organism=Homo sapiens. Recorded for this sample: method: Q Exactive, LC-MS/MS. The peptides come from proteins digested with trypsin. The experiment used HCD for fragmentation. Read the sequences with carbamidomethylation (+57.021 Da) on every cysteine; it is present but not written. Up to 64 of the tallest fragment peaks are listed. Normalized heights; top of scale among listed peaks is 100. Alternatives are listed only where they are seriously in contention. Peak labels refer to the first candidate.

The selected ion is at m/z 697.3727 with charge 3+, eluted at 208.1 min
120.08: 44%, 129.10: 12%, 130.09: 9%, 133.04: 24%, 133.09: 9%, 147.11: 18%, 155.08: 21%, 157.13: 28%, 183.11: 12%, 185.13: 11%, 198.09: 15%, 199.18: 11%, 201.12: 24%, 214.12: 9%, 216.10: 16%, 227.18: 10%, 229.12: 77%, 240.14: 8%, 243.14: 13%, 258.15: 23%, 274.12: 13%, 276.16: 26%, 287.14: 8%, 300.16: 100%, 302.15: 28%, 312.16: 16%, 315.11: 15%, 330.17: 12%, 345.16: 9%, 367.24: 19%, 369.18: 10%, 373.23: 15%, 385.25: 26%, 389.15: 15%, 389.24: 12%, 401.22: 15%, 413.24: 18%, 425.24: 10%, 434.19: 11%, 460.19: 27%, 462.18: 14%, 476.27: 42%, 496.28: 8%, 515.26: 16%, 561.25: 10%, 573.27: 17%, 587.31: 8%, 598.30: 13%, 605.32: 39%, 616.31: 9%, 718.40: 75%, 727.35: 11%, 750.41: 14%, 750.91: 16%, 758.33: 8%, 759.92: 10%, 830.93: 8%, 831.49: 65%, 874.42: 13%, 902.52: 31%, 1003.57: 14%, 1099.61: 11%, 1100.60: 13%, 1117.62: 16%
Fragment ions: 120.08 (imm F), 129.10 (y1-H2O), 130.09 (y1-NH3), 133.04 (imm C(cam)), 147.11 (y1), 155.08 (internal PG), 157.13 (internal AI-CO), 185.13 (internal AI), 198.09 (internal NT-H2O), 199.18 (internal IL-CO), 201.12 (a2), 214.12 (internal VN), 216.10 (internal NT), 227.18 (internal IL), 229.12 (b2), 243.14 (internal LE), 258.15 (y2-H2O), 274.12 (internal IC), 276.16 (y2), 287.14 (internal NTA), 300.16 (b3), 302.15 (internal PGF), 312.16 (internal LES-H2O), 315.11 (internal CPG), 330.17 (internal LES), 345.16 (internal AIC), 385.25 (a4), 389.24 (y3), 401.22 (internal PGFV), 413.24 (b4), 460.19 (internal N(deam)AIC), 462.18 (internal CPGF), 476.27 (y4), 515.26 (internal PGFVN), 573.27 (b5), 587.31 (y5-H2O), 605.32 (y5), 616.31 (internal PGFVNT), 718.40 (y6), 727.35 (b7), 750.41 (y14-H2O 2+), 750.91 (y14-NH3 2+), 831.49 (y7), 874.42 (b8), 902.52 (y8), 1003.57 (y9), 1099.61 (y10-H2O), 1100.60 (y10-H2O 13C), 1117.62 (y10)
Best candidate: LN(deam)AICPGFVNTAILESIEK
Match confidence: 99%
Modified residues: deamidation on N2
Chemical formula: C93H152N22O30S
Theoretical neutral mass: 2089.0765 Da
Intensity explained: 87%
Bond coverage: 16 of 18
From protein: 15-hydroxyprostaglandin dehydrogenase [NAD(+)] (HPGD, P15428)
Location: 178-196
Species: Homo sapiens
Neutral mass: 2089.096 Da
Residues whose order the peaks leave open: L1-N2, P6-G7